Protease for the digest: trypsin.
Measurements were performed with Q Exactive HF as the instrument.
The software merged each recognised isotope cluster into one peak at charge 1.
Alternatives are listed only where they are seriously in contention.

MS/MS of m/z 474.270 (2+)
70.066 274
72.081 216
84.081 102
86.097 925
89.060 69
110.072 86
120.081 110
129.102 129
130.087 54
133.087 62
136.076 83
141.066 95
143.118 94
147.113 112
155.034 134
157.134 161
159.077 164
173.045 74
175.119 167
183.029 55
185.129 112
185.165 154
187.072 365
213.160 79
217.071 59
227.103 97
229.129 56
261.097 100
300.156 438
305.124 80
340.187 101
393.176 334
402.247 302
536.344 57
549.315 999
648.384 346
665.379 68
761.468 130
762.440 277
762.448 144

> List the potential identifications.
GELVFGVAR
Confidence: confident
Alternatives: nothing close

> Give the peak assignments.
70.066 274 unknown
72.081 216 imm(V)
84.081 102 unknown
86.097 925 imm(L/I)
89.060 69 unknown
110.072 86 unknown
120.081 110 imm(F)
129.102 129 unknown
130.087 54 unknown
133.087 62 unknown
136.076 83 unknown
141.066 95 unknown
143.118 94 unknown
147.113 112 unknown
155.034 134 unknown
157.134 161 unknown
159.077 164 a2
173.045 74 unknown
175.119 167 y1
183.029 55 unknown
185.129 112 unknown
185.165 154 internal LV-28
187.072 365 b2
213.160 79 internal LV
217.071 59 unknown
227.103 97 unknown
229.129 56 y2-17
261.097 100 unknown
300.156 438 b3
305.124 80 unknown
340.187 101 unknown
393.176 334 unknown
402.247 302 y4
536.344 57 unknown
549.315 999 y5
648.384 346 y6
665.379 68 unknown
761.468 130 y7
762.440 277 unknown
762.448 144 unknown

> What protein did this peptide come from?
40S ribosomal protein S14 (BJF96_g1594, A0A2J8EM92), residues 24 to 32.

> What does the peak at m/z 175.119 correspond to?
Assignment for m/z 175.119: y1, i.e. the last residue (R), charge 1+.

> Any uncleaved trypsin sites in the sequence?
Zero missed sites.